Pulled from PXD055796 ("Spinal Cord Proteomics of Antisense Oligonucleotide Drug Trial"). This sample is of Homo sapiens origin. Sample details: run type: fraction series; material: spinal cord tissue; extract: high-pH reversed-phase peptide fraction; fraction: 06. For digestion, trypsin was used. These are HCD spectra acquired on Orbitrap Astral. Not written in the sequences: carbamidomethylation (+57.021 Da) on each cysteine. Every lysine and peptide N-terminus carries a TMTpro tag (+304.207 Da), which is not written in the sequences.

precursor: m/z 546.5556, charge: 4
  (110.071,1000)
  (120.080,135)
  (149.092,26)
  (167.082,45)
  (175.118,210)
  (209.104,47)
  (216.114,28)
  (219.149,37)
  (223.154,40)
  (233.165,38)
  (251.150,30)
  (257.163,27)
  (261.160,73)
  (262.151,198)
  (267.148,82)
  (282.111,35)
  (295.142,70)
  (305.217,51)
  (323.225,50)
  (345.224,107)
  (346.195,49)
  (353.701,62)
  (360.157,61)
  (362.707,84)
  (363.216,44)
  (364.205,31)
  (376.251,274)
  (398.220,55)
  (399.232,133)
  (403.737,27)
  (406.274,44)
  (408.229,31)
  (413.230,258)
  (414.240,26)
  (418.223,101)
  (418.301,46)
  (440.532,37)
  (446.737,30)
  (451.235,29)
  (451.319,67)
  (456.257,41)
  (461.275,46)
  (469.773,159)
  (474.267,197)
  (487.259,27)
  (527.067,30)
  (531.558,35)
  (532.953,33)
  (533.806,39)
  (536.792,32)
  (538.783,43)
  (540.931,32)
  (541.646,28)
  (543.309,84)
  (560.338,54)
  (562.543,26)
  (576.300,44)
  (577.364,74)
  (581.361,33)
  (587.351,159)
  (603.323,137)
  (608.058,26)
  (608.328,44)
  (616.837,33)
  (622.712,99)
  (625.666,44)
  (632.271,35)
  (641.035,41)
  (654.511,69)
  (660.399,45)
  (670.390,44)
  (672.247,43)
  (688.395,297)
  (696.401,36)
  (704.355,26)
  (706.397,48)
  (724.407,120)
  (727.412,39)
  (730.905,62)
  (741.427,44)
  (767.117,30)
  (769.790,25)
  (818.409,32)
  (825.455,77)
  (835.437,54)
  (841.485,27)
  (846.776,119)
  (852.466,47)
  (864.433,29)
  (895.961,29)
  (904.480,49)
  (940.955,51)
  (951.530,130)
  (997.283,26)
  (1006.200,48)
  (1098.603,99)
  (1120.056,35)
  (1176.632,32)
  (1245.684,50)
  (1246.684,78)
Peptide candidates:
#1 APSQHIFFVQHIEAVR: 0.99
Modifications: only the fixed ones | Theoretical neutral mass: 2182.1972 Da | Mass error: -1.8 ppm | Backbone bonds with an ion: 13 of 15 | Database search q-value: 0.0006 | Taxon: Homo sapiens
Fragment annotation: 110.071 [immonium H], 120.080 [immonium F], 175.118 [y1+], 223.154 [internal HI-CO], 233.165 [internal IF-CO], 251.150 [internal HI], 257.163 [y2-NH3+], 261.160 [internal IF], 267.148 [internal FF-CO], 295.142 [internal FF], 345.224 [y3+], 353.701 [y6-H2O++], 362.707 [y6++], 376.251 [b1+], 398.220 [internal HIF], 408.229 [internal IFF], 413.230 [b5++], 418.223 [y7-NH3++], 456.257 [y4-H2O+], 469.773 [b6++], 474.267 [y4+], 532.953 [b11+++], 543.309 [b7++], 560.338 [b3+], 587.351 [y5+], 603.323 [y15+++], 608.328 [b8-NH3++], 616.837 [b8++], 660.399 [a4+], 670.390 [b4-H2O+], 688.395 [b4+], 706.397 [y6-H2O+], 724.407 [y6+], 825.455 [b5+], 835.437 [y7-NH3+], 852.466 [y7+], 895.961 [y15-NH3++], 904.480 [y15++], 951.530 [y8+], 1098.603 [y9+], 1245.684 [y10+]